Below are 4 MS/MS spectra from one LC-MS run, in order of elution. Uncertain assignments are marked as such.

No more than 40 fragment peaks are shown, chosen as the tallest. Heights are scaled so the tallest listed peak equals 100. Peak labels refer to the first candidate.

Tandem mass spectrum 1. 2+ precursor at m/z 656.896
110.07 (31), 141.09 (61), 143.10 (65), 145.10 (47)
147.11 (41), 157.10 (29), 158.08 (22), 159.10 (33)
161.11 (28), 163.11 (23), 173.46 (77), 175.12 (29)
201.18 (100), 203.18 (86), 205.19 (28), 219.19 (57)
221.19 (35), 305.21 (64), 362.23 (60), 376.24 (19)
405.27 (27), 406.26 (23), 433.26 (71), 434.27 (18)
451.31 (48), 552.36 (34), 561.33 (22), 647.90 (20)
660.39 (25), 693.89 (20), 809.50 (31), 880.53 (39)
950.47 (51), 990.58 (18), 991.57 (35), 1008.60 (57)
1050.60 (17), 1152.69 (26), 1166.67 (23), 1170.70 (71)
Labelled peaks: 451.31 [y_1]; 552.36 [y_2]; 809.50 [y_5]; 880.53 [y_6]; 433.26 [b_1]; 561.33 [b_3]; 660.39 [b_4]; 405.27 [a_1]; 647.90 [prec-H2O++]
Peptide candidates: {"[+304.2054]-QAGVTTK[+304.2054]": 0.90}
Theoretical neutral mass: 1311.7972 Da
Cleavages seen: 6 of 6
Precursor neutral mass: 1311.777 Da

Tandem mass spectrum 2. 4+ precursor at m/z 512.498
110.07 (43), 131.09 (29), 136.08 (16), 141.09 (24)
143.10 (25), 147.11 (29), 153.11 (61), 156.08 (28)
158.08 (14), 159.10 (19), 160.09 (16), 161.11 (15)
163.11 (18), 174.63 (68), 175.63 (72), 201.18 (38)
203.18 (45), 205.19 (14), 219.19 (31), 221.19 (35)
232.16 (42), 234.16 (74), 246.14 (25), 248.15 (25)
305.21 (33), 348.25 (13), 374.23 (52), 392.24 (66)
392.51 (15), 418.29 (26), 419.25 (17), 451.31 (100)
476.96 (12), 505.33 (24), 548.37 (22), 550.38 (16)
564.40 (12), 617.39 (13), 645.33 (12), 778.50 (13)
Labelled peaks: nothing assigned
Peptide candidates: unidentified
Precursor neutral mass: 2045.963 Da

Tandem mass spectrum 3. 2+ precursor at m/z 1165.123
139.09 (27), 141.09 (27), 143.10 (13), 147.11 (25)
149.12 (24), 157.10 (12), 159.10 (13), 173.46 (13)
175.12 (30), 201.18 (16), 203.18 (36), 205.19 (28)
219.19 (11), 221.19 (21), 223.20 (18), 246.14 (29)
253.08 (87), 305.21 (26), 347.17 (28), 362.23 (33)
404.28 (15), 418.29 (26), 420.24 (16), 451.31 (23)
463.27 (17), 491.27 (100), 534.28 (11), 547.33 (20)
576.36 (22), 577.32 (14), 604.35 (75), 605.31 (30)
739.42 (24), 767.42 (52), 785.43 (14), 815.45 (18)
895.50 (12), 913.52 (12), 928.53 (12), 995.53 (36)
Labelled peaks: 175.12 [y_1]; 347.17 [y_3]; 418.29 [b_1]; 547.33 [b_2]
Peptide candidates: {"[+304.2054]-LEPSDK[+304.2054]FEISIDGDR": 0.35, "something else": 0.65}
Precursor neutral mass: 2328.231 Da

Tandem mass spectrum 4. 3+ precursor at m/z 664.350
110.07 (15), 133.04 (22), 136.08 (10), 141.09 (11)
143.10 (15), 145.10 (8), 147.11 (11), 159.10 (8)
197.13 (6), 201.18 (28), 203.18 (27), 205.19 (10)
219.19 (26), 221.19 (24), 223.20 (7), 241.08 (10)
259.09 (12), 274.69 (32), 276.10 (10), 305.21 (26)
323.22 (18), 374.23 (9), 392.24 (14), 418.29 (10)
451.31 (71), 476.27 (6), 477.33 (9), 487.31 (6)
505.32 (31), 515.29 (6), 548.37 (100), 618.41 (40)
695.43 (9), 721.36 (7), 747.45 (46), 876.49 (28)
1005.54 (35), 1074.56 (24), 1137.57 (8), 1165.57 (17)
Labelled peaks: nothing assigned
Peptide candidates: unidentified
Precursor neutral mass: 1990.028 Da

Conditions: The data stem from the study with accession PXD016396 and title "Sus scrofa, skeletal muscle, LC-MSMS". Sample: Sus scrofa domesticus. Sample details: run type: fraction series; strain: Duroc x Landrace x Large White crossbred; material: longissimus dorsi skeletal muscle; multiplexed diets: control (1.31% lysine), lysine deficiency (0.83% lysine), lysine rescue, pooled reference; fraction: 10. The proteins underwent trypsin digestion. Peptides were fragmented with HCD and the spectra were recorded on Orbitrap Fusion.